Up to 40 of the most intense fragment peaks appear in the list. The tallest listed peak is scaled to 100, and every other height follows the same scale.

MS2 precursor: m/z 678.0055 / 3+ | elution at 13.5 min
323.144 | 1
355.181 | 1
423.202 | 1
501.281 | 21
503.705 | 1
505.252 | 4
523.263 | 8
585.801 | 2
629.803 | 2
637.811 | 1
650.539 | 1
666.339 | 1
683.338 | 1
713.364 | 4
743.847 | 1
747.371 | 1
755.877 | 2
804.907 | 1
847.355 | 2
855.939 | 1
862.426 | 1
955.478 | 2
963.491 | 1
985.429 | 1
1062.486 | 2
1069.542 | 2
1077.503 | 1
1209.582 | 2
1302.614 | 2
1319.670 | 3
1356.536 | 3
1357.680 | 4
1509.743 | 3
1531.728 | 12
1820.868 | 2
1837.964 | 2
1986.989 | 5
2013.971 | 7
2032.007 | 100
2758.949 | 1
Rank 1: (cam)-HQTVPQNTGGKNPDPWAK - 0.25 or H(cam)QTVPQNTGGKNPDPWAK - 0.10
The fragments leave the site open.
Measured neutral mass: 2030.995 Da
Matched peaks (best match):
323.144 | 1 <b2>
355.181 | 1 <?>
423.202 | 1 <b7-17^2>
501.281 | 21 <y4>
503.705 | 1 <?>
505.252 | 4 <b4-18>
523.263 | 8 <b4>
585.801 | 2 <y11^2>
629.803 | 2 <?>
637.811 | 1 <?>
650.539 | 1 <?>
666.339 | 1 <?>
683.338 | 1 <?>
713.364 | 4 <y6>
743.847 | 1 <?>
747.371 | 1 <?>
755.877 | 2 <?>
804.907 | 1 <y15^2>
847.355 | 2 <?>
855.939 | 1 <?>
862.426 | 1 <b7>
955.478 | 2 <?>
963.491 | 1 <?>
985.429 | 1 <?>
1062.486 | 2 <?>
1069.542 | 2 <y10>
1077.503 | 1 <b10>
1209.582 | 2 <?>
1302.614 | 2 <b12-17>
1319.670 | 3 <b12>
1356.536 | 3 <?>
1357.680 | 4 <?>
1509.743 | 3 <y14>
1531.728 | 12 <b14>
1820.868 | 2 <y17-17>
1837.964 | 2 <?>
1986.989 | 5 <?>
2013.971 | 7 <?>
2032.007 | 100 <precursor>
2758.949 | 1 <?>

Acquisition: In terms of species, the sample is from Homo sapiens. Proteins were digested with trypsin. Measured on maXis.